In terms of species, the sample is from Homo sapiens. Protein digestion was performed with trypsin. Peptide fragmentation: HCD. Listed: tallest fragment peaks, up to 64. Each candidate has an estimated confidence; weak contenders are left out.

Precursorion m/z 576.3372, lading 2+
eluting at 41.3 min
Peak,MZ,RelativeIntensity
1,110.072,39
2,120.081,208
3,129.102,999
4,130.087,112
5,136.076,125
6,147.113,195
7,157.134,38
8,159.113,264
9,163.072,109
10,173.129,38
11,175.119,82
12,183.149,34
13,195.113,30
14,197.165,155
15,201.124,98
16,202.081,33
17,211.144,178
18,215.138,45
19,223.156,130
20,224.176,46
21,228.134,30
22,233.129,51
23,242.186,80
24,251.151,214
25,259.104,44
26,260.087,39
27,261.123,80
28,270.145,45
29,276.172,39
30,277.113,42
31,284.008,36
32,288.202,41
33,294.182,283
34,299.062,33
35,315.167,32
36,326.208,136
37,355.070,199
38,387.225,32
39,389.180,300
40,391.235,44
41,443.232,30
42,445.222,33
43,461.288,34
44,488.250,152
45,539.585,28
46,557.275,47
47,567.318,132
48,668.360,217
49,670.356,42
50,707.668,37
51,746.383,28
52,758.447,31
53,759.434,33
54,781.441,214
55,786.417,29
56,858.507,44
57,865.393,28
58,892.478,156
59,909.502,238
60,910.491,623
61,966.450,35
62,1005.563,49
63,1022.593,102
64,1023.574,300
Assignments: 120.081 F immonium, 129.102 y1-H2O, 130.087 y1-NH3, 147.113 y1, 224.176 b2-H2O, 242.186 b2, 276.172 y2-H2O, 294.182 y2, 567.318 y5, 668.360 y6, 759.434 b7, 781.441 y7, 858.507 b8, 892.478 y8-H2O, 910.491 y8, 1005.563 b9, 1023.574 y9
Candidates:
1. KIQ[Deamidated]ITSSVFK: very strong, 99%
Error: +0.1 ppm; Bond coverage: 8 of 9; Protein's organism: Homo sapiens; Observed mass: 1150.660 Da